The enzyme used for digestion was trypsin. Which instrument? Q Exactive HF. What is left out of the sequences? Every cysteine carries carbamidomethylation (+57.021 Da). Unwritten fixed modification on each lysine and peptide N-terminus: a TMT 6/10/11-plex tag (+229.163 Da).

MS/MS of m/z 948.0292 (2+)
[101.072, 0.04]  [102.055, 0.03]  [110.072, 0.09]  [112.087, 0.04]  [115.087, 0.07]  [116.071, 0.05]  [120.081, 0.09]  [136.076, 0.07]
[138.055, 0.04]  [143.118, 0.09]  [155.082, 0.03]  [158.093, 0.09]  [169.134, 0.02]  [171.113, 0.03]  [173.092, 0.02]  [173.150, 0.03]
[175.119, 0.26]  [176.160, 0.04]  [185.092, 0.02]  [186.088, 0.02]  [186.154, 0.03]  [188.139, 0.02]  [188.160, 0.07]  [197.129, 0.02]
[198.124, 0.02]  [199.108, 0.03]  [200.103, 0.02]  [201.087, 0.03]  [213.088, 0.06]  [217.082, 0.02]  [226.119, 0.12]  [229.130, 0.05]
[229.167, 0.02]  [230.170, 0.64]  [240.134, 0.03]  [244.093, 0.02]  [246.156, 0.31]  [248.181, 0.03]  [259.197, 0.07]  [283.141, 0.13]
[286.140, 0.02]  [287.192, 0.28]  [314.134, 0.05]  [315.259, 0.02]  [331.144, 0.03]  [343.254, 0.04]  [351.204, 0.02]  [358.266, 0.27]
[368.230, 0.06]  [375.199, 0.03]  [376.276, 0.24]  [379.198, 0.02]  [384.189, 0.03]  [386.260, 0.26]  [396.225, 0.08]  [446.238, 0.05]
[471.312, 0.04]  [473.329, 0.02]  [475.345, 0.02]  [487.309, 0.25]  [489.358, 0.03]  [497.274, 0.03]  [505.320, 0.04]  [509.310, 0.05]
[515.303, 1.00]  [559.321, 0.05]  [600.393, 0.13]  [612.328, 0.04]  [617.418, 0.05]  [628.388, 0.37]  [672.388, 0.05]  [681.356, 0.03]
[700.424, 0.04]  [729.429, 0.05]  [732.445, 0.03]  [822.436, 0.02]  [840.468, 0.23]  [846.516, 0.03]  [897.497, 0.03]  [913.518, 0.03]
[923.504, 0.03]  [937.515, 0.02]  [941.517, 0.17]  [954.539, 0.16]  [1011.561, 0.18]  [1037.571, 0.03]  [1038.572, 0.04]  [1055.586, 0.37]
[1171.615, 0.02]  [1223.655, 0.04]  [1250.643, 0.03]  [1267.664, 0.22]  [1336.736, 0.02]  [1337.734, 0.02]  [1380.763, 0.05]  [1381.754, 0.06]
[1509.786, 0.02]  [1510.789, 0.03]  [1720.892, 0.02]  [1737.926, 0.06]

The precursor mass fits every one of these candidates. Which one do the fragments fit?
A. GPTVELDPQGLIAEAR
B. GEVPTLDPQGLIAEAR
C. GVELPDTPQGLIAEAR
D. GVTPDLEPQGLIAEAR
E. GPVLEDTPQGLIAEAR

Selected: C, GVELPDTPQGLIAEAR.

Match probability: 99%
Interpreted peaks: 175.119 is y(1) | 246.156 is y(2) | 375.199 is y(3) | 446.238 is y(4) | 559.321 is y(5) | 729.429 is y(7) | 954.539 is y(9) | 1055.586 is y(10) | 1267.664 is y(12) | 1380.763 is y(13) | 1509.786 is y(14) | 287.192 is b(1) | 386.260 is b(2) | 515.303 is b(3) | 628.388 is b(4) | 840.468 is b(6) | 941.517 is b(7) | 1038.572 is b(8) | 1223.655 is b(10) | 1336.736 is b(11) | 158.093 is y(1)-NH3 | 229.130 is y(2)-NH3 | 937.515 is y(9)-NH3 | 1037.571 is y(10)-H2O | 1250.643 is y(12)-NH3 | 923.504 is b(7)-H2O | 259.197 is a(1) | 358.266 is a(2) | 487.309 is a(3) | 600.393 is a(4) | 913.518 is a(7) | 143.118 is int(GL-CO) | 171.113 is int(GL) | 173.092 is int(AE-CO) | 185.092 is int(PD-CO) | 186.088 is int(QG) | 198.124 is int(PQ-CO) | 199.108 is int(TP) | 201.087 is int(AE) | 213.088 is int(PD) | 217.082 is int(DT) | 226.119 is int(PQ) | 283.141 is int(PQG) | 314.134 is int(PDT) | 384.189 is int(TPQG) | 396.225 is int(PQGL) | 509.310 is int(PQGLI) | 101.072 is imm. Q | 102.055 is imm. E | 112.087 is imm. R-NH3 | 230.170 is intact tag | 1337.734 is b(11) iso1 | 1510.789 is y(14) iso1